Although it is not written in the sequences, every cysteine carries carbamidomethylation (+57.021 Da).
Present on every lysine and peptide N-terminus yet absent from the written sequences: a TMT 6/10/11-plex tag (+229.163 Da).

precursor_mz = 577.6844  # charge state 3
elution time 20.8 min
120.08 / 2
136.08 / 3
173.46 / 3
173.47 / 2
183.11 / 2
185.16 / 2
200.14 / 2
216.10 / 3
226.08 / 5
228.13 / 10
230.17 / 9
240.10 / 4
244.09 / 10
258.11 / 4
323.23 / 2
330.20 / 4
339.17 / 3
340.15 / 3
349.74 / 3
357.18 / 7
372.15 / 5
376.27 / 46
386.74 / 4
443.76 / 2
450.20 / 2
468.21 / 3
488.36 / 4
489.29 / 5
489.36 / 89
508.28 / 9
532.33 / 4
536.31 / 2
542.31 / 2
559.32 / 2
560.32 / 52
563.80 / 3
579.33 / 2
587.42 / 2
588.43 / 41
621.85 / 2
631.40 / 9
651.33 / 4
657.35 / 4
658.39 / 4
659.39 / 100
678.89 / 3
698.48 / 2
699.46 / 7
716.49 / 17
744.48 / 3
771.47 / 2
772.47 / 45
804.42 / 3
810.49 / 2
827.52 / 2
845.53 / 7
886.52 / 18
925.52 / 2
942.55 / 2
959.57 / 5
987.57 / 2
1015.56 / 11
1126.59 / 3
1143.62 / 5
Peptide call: GTTAVLNEQVIK (prob. 99%)
Mods: only the fixed ones; Chemical formula: C71[13C]8H137N17[15N]2O23; Error: -1.7 ppm; Intensity explained: 86%; Backbone bonds with an ion: 9 of 11; Source protein: proteasome endopeptidase complex (CTHT_0054640, G0SBS7); Stretches of unproven order: G1-T3
Fragment assignments: 200.14 = int LN-CO, 216.10 = int NE-CO, 226.08 = int NE-H2O, 228.13 = int LN, 230.17 = intact tag, 240.10 = int EQ-H2O, 244.09 = int NE, 258.11 = int EQ, 339.17 = int LNE-H2O, 357.18 = int LNE, 372.15 = int NEQ, 376.27 = y1, 489.29 = b3, 489.36 = y2, 532.33 = a4, 542.31 = b4-H2O, 560.32 = b4, 588.43 = y3, 631.40 = a5, 659.39 = b5, 698.48 = y4-H2O, 699.46 = y4-NH3, 716.49 = y4, 744.48 = a6, 772.47 = b6, 827.52 = y5-H2O, 845.53 = y5, 886.52 = b7, 942.55 = y6-NH3, 959.57 = y6, 987.57 = a8, 1015.56 = b8, 1126.59 = b9-NH3, 1143.62 = b9

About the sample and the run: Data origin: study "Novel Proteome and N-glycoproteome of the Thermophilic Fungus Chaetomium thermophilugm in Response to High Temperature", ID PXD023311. The specimen is from Thermochaetoides thermophila. Sample details: strain: CGMCC 3.17990; material: mycelium; medium: CCM medium; time: 3 days growth; temperature: 30, 50 and 55 °C mixed in one TMT set; fraction: 5. The protease used was trypsin. The instrument was Q Exactive Plus, and the fragmentation method was HCD.